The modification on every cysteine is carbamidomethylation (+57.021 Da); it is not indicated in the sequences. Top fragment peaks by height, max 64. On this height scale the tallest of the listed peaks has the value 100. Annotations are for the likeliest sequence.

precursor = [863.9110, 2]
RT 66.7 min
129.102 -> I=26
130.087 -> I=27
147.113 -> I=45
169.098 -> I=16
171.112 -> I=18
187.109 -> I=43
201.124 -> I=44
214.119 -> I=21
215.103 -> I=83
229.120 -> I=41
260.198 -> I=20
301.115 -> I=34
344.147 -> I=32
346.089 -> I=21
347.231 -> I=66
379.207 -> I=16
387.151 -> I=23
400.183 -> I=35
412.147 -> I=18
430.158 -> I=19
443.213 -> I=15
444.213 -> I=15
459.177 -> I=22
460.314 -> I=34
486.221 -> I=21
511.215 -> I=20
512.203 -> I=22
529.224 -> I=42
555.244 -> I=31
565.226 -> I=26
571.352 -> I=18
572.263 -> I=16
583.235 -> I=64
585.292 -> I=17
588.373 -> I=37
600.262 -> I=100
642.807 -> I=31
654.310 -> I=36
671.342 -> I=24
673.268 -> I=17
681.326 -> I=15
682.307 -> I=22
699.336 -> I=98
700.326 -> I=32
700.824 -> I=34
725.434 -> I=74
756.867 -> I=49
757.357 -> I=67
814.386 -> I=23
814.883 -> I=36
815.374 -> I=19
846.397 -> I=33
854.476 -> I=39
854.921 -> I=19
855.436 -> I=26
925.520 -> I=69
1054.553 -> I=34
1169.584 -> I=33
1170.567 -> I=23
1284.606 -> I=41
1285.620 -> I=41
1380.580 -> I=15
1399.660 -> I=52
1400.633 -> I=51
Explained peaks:
m/z 129.102: y1-H2O
m/z 130.087: y1-NH3
m/z 147.113: y1
m/z 187.109: a2
m/z 201.124: LS internal
m/z 215.103: b2
m/z 229.120: DL internal
m/z 260.198: y2
m/z 344.147: DLD internal
m/z 346.089: DDD internal
m/z 347.231: y3
m/z 443.213: b4
m/z 459.177: DLDD internal
m/z 460.314: y4
m/z 571.352: y5-NH3
m/z 585.292: y10++
m/z 588.373: y5
m/z 642.807: y11++
m/z 673.268: b6
m/z 700.326: y12++
m/z 700.824: y12++ M+1
m/z 725.434: y6
m/z 756.867: y13++
m/z 814.386: y14++
m/z 814.883: y14++ M+1
m/z 854.476: y7
m/z 854.921: prec-H2O++
m/z 925.520: y8
m/z 1054.553: y9
m/z 1169.584: y10
m/z 1284.606: y11
m/z 1285.620: y11 M+1
m/z 1380.580: b12
m/z 1399.660: y12
First choice: VDLDDDEAEHQLSLK
Conf.: firm, 99%
Formula: C72H115N19O30; Calculated mass: 1725.8057 Da; Mass error: +1.0 ppm; Matched intensity: 56%; Source protein: Nucleophosmin (npm1b, Q566X7); Position in protein: 38-52; Observed mass: 1725.807 Da; Residues whose order the peaks leave open: none

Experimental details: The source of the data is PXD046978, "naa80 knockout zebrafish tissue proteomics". The material is from Danio rerio. The sample: material: gut; genotype: wild type. Digest: trypsin. The peptide ions were fragmented by HCD; the mass spectrometer was Orbitrap Exploris 480.